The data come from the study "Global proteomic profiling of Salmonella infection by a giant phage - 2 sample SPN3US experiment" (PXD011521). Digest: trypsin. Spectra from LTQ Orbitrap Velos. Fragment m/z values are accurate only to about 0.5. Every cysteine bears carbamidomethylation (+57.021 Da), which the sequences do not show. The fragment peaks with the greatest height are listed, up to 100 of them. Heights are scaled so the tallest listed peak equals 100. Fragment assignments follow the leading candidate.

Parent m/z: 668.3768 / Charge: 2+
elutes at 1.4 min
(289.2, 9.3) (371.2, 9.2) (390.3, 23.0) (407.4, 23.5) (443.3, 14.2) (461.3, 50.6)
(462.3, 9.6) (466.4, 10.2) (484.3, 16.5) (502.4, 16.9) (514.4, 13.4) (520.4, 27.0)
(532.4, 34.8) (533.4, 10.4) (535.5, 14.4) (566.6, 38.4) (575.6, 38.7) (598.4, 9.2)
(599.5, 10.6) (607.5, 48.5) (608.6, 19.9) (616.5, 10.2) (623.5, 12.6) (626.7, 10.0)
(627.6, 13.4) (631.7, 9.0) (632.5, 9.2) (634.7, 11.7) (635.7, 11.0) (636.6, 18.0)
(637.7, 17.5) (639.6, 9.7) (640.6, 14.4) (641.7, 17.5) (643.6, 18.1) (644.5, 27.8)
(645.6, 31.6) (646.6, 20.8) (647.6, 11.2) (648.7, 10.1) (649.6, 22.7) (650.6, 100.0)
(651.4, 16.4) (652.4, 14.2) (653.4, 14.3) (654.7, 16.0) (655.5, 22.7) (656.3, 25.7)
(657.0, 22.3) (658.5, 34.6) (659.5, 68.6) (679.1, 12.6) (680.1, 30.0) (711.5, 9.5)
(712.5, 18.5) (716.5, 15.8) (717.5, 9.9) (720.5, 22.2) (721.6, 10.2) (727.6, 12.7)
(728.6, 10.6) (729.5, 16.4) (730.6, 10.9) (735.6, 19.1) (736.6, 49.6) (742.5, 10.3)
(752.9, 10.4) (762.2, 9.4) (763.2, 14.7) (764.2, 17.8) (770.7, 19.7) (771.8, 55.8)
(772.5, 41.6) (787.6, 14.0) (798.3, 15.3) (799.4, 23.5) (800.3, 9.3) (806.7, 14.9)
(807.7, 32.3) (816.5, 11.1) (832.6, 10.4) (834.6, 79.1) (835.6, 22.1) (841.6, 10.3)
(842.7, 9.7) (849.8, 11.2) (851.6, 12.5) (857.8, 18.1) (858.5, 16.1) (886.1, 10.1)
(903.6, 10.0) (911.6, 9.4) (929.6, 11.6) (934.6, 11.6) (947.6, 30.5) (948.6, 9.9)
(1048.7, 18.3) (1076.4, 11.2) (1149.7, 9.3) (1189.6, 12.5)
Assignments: 834.6 [y7], 659.5 [precursor-H2O(2+)], 607.5 [y5], 575.6 [y10(2+)], 947.6 [y8], 520.4 [y4], 407.4 [y3], 390.3 [y3-NH3], 720.5 [y6], 835.6 [y7 M+1], 608.6 [y5 M+1], 712.5 [b7-NH3], 1048.7 [y9 or a10], 502.4 [b5 or y4-H2O], 484.3 [b5-H2O], 729.5 [b7], 1189.6 [b11], 929.6 [b9], 816.5 [b8], 721.6 [y6 M+1], 948.6 [y8 M+1], 711.5 [b7-H2O], 911.6 [b9-H2O], 1149.7 [y10], 371.2 [b4-H2O], 598.4 [b6-H2O]
Rank 1: GETTLNLSLFLK (very high, 99%)
Modifications: none
Matched intensity: 30%
Observed mass: 1334.739 Da
Order not fixed by the main ion series: G1-E2, F10-L11